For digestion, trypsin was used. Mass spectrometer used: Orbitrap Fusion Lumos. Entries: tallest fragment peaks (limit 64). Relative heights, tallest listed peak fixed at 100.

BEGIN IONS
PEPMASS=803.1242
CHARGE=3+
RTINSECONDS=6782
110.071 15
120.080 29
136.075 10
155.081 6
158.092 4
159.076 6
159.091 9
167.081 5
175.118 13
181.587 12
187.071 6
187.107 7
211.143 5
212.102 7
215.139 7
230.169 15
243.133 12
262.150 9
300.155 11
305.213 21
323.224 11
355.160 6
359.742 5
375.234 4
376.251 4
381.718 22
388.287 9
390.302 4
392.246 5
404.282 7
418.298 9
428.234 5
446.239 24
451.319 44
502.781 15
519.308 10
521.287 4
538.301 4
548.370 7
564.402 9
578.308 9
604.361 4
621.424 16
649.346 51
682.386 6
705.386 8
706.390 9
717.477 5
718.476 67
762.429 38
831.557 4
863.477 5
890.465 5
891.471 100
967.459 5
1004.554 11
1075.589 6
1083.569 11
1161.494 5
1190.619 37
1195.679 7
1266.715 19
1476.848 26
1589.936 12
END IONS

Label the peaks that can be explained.
m/z 451.32: y1
m/z 564.40: y2
m/z 621.42: y3
m/z 718.48: y4
m/z 359.74: y4^2
m/z 831.56: y5
m/z 392.25: b1
m/z 521.29: b2
m/z 578.31: b3
m/z 649.35: b4
m/z 762.43: b5
m/z 891.47: b6
m/z 1004.55: b7
m/z 1075.59: b8
m/z 1190.62: b9
m/z 863.48: a6
m/z 155.08: int(PG)
m/z 159.08: int(SA)
m/z 187.07: int(EG)
m/z 187.11: int(VS)
m/z 211.14: int(LP)
m/z 215.14: int(LE-28)
m/z 243.13: int(LE)
m/z 300.16: int(LAD)
m/z 305.21: intact tag

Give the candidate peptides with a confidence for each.
#1 (tmtpro)-SEGALELADVSAELPGLK(tmtpro) (almost certain)

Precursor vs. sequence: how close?
That is an error of +0.2 ppm, since the calculated m/z is 803.1240.

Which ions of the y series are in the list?
y1, y2, y3, y4 and y5.

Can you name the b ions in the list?
b1, b2, b3, b4, b5, b6, b7, b8 and b9.

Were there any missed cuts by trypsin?
No, none.